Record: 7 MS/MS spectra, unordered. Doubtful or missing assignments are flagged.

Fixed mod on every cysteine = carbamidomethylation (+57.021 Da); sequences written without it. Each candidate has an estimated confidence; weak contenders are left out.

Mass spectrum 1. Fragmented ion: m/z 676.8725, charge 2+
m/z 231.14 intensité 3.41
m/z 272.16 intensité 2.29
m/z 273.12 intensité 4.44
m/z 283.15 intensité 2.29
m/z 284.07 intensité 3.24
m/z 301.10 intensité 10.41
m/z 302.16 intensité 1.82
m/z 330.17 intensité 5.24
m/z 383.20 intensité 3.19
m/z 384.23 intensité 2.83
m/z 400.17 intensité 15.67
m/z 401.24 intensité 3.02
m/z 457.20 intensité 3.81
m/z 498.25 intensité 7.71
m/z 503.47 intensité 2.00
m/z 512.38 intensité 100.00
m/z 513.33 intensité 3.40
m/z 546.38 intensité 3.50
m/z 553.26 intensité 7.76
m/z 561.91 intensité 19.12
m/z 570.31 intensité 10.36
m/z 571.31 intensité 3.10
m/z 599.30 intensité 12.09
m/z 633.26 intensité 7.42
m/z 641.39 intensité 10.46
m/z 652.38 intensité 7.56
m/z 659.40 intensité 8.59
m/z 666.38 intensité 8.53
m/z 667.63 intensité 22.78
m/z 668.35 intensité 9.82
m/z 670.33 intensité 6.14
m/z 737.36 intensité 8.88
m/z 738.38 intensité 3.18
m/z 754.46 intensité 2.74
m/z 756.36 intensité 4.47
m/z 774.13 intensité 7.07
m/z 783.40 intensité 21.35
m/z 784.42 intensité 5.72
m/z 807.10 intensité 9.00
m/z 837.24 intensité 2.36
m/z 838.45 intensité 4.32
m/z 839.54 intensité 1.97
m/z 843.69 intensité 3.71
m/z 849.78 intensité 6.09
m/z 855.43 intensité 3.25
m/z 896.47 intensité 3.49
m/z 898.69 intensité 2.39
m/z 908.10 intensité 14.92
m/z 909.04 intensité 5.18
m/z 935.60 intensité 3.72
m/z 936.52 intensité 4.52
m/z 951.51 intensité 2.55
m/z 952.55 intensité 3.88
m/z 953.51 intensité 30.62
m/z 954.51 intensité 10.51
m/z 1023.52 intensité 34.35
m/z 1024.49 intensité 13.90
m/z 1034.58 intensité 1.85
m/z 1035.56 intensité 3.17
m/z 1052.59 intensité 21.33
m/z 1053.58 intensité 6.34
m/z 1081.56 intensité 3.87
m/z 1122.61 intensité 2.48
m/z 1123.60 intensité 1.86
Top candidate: NWVGILATNTQK(+8.01)
How sure: 0.99
Chemical formula: C54[13C]6H97N15[15N]2O18 | Theoretical neutral mass: 1351.7339 Da | Cleavages seen: 8 of 11 | Measured neutral mass: 1351.730 Da
Peak identities: y9 = 953.51, p-H2O++ = 667.63, y7 = 783.40, y10 = 1052.59, b3 = 400.17, y5 = 599.30, y9 M+1 = 954.51, b2 = 301.10, b5 = 570.31, b7-NH3 = 737.36, b6-NH3 = 666.38, b5-NH3 = 553.26, y4 = 498.25, y6-H2O = 652.38, y6 = 670.33, y7 M+1 = 784.42, y9-NH3 = 936.52, a2 = 273.12, b8-NH3 = 838.45, b9-NH3 = 952.55, b4 = 457.20, y9-H2O = 935.60, y8 = 896.47, b8 = 855.43, b2-NH3 = 284.07, b7-NH3 M+1 = 738.38, y10-NH3 = 1035.56, b5 M+1 = 571.31, b3 M+1 = 401.24, y3 = 384.23, b7 = 754.46, b9-H2O = 951.51, b8-NH3 M+1 = 839.54, y10-H2O = 1034.58

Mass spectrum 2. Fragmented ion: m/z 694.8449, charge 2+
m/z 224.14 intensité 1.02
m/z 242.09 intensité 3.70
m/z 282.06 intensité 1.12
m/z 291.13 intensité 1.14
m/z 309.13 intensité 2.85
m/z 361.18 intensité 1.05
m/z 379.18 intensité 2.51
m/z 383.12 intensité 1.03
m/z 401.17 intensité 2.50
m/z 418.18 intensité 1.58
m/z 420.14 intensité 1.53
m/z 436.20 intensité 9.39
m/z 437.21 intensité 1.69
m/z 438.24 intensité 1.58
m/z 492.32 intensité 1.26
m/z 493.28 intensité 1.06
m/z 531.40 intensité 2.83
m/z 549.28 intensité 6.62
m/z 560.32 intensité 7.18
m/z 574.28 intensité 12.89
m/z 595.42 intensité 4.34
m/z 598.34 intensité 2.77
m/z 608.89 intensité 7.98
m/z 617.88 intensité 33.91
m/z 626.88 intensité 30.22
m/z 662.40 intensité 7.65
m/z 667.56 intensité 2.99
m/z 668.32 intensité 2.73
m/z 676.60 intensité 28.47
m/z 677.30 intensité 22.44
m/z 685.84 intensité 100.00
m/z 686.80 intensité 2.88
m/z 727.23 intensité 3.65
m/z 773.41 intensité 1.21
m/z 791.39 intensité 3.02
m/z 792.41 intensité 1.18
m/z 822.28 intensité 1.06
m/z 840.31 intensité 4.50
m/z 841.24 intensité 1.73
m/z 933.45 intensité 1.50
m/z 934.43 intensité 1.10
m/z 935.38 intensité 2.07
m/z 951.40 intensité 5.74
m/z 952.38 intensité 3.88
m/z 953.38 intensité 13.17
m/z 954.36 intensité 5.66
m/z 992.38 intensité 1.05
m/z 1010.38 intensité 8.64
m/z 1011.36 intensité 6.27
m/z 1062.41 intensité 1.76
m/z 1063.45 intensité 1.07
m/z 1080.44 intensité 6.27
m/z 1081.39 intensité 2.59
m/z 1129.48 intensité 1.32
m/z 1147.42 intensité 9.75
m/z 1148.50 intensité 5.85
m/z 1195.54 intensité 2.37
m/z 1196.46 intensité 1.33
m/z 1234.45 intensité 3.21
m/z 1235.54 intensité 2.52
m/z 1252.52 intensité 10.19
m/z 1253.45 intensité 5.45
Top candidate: K(+8.01)GDECELLGHSK(+8.01)
How sure: 0.99
Chemical formula: C44[13C]12H93N13[15N]4O21S | Theoretical neutral mass: 1387.6737 Da | Cleavages seen: 10 of 11 | Measured neutral mass: 1387.675 Da
Peak identities: p-H2O++ = 685.84, b11++ or y11-H2O++ = 617.88, y11++ = 626.88, b8 = 953.38, b10++ = 574.28, y11 = 1252.52, b10 = 1147.42, y4 = 436.20, b9 = 1010.38, y6 = 662.40, y5 = 549.28, b9 M+1 = 1011.36, y9 = 1080.44, b10 M+1 = 1148.50, y8 = 951.40, b8 M+1 = 954.36, y11 M+1 = 1253.45, b7 = 840.31, y8 M+1 = 952.38, y2 = 242.09, b6 = 727.23, y7 = 791.39, b3 = 309.13, y5-H2O = 531.40, y9 M+1 = 1081.39, y3 = 379.18, y10 = 1195.54, b8-H2O = 935.38, b7 M+1 = 841.24, y4 M+1 = 437.21, y10 M+1 = 1196.46, b10-H2O = 1129.48, y7 M+1 = 792.41, b3-H2O = 291.13, b7-H2O = 822.28, b9-H2O = 992.38

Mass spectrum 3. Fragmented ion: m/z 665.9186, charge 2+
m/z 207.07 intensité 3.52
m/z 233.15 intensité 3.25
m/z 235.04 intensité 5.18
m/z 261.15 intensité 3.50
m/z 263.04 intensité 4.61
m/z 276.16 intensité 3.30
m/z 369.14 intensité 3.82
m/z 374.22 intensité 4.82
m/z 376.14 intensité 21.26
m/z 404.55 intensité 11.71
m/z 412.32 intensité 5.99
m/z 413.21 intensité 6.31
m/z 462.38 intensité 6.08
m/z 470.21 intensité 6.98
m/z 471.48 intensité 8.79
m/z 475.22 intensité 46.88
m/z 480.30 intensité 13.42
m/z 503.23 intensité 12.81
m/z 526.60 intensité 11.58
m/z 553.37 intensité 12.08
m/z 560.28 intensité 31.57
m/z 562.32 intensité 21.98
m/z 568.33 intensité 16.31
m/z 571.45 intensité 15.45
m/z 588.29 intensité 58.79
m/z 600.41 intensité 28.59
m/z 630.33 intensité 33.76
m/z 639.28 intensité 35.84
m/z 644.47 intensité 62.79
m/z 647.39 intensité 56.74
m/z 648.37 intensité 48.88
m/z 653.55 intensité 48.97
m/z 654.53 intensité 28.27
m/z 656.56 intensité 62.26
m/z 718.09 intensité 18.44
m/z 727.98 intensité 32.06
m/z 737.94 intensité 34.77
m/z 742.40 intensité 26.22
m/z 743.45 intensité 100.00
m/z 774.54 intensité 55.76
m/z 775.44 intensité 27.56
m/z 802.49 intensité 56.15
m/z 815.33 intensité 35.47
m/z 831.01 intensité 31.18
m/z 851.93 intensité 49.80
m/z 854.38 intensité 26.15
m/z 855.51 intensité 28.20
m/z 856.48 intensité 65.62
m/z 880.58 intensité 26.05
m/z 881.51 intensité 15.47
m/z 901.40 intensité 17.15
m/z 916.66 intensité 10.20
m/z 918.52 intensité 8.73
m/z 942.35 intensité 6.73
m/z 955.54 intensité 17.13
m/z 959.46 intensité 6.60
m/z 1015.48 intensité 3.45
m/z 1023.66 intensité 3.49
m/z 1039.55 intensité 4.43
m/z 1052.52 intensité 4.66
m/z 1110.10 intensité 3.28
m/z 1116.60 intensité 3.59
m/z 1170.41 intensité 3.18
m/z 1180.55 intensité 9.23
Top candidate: DFLVIPSPVLVK(+4.03)
How sure: 0.98
Chemical formula: C65H103[2H]4N13O16 | Theoretical neutral mass: 1329.8210 Da | Cleavages seen: 6 of 11 | Measured neutral mass: 1329.823 Da
Peak identities: y7 = 743.45, y8 = 856.48, p-H2O++ = 656.56, b5 = 588.29, b4 = 475.22, a5 = 560.28, b3 = 376.14, y9 = 955.54, b11 = 1180.55, y4 = 462.38, a2 = 235.04, b2 = 263.04, y2-NH3 = 233.15

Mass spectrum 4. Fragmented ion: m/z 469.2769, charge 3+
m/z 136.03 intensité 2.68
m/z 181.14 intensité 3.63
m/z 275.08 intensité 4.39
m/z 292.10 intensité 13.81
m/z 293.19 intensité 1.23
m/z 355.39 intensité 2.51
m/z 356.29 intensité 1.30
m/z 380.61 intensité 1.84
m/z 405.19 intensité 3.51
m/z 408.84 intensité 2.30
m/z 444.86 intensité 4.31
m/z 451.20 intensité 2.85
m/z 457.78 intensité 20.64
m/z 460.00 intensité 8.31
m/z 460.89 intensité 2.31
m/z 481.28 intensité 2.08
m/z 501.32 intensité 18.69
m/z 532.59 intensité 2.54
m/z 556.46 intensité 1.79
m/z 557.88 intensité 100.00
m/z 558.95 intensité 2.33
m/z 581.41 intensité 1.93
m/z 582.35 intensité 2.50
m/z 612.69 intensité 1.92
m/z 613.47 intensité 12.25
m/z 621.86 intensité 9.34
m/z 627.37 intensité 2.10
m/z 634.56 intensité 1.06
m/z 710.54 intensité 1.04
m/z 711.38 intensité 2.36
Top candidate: YQLLQLR(+10.01)PAQR(+10.01)
How sure: 0.99
Chemical formula: C50[13C]12H104N12[15N]8O16 | Theoretical neutral mass: 1404.8105 Da | Cleavages seen: 5 of 10 | Measured neutral mass: 1404.809 Da
Peak identities: y9++ = 557.88, y8++ or b4-NH3 = 501.32, b2 = 292.10, y10++ = 621.86, b2-NH3 = 275.08, y7++ = 444.86, b3 = 405.19, y4 = 481.28

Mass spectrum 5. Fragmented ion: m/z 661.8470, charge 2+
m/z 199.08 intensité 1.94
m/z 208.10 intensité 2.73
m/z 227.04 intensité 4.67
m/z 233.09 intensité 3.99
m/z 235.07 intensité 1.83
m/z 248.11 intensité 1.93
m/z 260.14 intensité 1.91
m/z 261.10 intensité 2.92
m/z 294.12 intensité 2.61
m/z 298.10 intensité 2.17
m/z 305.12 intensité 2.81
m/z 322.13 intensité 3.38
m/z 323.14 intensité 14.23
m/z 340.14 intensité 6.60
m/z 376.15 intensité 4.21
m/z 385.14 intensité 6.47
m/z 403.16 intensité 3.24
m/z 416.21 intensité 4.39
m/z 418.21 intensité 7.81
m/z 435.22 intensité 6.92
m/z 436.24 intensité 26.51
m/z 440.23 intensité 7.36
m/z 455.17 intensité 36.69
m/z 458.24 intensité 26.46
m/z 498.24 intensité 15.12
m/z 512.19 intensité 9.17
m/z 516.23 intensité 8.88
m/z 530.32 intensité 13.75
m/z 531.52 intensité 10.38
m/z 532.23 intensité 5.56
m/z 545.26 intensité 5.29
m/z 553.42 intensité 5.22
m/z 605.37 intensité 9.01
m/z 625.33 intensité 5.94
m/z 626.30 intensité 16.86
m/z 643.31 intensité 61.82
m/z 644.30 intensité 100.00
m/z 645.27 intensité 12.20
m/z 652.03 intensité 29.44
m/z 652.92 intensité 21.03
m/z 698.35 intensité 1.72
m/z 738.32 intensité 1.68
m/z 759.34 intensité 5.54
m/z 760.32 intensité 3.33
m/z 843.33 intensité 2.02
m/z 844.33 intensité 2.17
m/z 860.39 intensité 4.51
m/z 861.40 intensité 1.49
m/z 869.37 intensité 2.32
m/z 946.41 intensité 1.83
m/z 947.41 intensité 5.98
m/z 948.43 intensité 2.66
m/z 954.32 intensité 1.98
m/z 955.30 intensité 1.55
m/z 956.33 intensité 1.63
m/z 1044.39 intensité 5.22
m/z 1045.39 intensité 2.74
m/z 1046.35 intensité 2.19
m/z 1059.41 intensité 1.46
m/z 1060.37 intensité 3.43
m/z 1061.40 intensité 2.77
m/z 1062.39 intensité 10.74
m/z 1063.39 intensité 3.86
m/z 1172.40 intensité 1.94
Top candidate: LFDSTTLEHQK(+4.03)
How sure: 0.90
Chemical formula: C58H87[2H]4N15O20 | Theoretical neutral mass: 1321.6816 Da | Cleavages seen: 7 of 10 | Measured neutral mass: 1321.679 Da
Peak identities: y9 = 1062.39, y10++ = 605.37, a4 = 435.22, y8 = 947.41, y6 = 759.34, y4 = 545.26, y7 = 860.39, y3 = 416.21, b3 = 376.15, a2 = 233.09, y9 M+1 = 1063.39, y8 M+1 = 948.43, y7 M+1 = 861.40

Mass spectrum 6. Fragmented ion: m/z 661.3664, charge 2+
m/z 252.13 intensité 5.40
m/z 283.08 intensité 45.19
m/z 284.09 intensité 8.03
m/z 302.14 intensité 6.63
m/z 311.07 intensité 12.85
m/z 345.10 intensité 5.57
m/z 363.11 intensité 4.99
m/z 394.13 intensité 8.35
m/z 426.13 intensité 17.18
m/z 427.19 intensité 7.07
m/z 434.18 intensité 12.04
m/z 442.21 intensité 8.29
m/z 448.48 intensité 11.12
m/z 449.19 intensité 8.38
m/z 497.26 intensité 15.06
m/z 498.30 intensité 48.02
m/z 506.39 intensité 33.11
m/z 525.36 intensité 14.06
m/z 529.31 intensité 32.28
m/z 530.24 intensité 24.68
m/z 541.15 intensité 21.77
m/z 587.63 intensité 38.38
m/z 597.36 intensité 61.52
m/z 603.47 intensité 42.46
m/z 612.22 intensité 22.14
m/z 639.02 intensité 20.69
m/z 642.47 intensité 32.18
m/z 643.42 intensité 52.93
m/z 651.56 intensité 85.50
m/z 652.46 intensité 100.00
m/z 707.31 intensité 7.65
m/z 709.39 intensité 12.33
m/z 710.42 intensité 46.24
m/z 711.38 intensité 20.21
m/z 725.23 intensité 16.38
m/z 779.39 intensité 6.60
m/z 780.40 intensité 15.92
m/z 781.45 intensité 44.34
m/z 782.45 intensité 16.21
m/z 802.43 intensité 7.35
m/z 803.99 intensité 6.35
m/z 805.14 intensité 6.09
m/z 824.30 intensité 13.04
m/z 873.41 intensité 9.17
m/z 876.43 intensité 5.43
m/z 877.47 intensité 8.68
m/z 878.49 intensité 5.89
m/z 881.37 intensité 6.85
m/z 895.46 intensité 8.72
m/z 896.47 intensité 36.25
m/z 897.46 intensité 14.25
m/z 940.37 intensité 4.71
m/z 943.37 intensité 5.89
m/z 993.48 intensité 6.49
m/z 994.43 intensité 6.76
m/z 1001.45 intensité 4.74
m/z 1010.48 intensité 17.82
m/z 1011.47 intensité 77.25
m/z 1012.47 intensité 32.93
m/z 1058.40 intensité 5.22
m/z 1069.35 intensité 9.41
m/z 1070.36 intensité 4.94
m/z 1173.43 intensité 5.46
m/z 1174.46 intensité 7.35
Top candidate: FYDDAIVSQK(+4.03)K(+4.03)
How sure: 0.99
Chemical formula: C60H84[2H]8N14O19 | Theoretical neutral mass: 1320.7165 Da | Cleavages seen: 7 of 10 | Measured neutral mass: 1320.718 Da
Peak identities: p-H2O++ = 652.46, y9 = 1011.47, y5 = 597.36, y4 = 498.30, y6 = 710.42, a2 = 283.08, y7 = 781.45, y10++ = 587.63, y8 = 896.47, y9++ = 506.39, y9 M+1 = 1012.47, b5 = 612.22, b4 = 541.15, y6 M+1 = 711.38, b3 = 426.13, b6 = 725.23, y7 M+1 = 782.45, y9-H2O++ = 497.26, y8 M+1 = 897.46, b7 = 824.30, b2 = 311.07, y8++ = 449.19, y3-NH3 = 394.13, b6-H2O = 707.31, y10 = 1174.46, y9-NH3 = 994.43, y9-H2O = 993.48

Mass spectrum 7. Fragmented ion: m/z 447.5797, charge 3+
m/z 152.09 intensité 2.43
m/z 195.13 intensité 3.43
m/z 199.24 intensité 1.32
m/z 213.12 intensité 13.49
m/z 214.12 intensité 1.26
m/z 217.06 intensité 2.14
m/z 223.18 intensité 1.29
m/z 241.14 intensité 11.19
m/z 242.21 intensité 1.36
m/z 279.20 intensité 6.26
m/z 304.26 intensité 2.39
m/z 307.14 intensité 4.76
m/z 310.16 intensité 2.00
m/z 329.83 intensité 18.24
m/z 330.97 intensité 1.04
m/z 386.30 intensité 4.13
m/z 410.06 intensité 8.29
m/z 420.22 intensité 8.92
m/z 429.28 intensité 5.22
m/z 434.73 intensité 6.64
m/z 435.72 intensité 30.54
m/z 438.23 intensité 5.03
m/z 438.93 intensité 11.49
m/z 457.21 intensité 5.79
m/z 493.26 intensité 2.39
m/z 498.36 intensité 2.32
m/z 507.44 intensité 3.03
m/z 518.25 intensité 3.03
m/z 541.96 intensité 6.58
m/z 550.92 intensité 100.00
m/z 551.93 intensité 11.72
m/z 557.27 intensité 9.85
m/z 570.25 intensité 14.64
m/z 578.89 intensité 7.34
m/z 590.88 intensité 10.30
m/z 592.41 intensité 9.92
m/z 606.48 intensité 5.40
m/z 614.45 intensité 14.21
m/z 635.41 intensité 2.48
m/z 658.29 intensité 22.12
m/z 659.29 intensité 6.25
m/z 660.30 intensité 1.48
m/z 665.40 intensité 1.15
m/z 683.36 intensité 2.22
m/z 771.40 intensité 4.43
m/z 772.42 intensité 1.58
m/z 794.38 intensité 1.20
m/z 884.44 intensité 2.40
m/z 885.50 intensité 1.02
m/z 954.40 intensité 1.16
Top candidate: (+26.02)-LTSELITHICK
How sure: 0.75
Close rivals: another sequence or form, probability 0.25
Measured neutral mass: 1339.717 Da
Peak identities: y9++ = 550.92, y5 = 658.29, y5++ = 329.83, b5 = 570.25, a2 = 213.12, b2 = 241.14, y10-H2O++ = 592.41, y4 = 557.27, y3 = 420.22, y9-H2O++ = 541.96, y4++ = 279.20, y5 M+1 = 659.29, b4 = 457.21, y2 = 307.14, y6 = 771.40, y6++ = 386.30, b9++ = 518.25, y8++ = 507.44, y7 = 884.44, y8-H2O++ = 498.36, b6 = 683.36, y6 M+1 = 772.42, y7 M+1 = 885.50

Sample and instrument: Source species: Homo sapiens. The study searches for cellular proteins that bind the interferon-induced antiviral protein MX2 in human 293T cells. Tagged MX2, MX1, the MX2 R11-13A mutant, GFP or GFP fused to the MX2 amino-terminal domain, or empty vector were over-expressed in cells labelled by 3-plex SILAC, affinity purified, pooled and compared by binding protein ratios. The digestion used trypsin. Instrument for these spectra: LTQ Orbitrap Velos. Fragment m/z values are accurate only to about 0.5.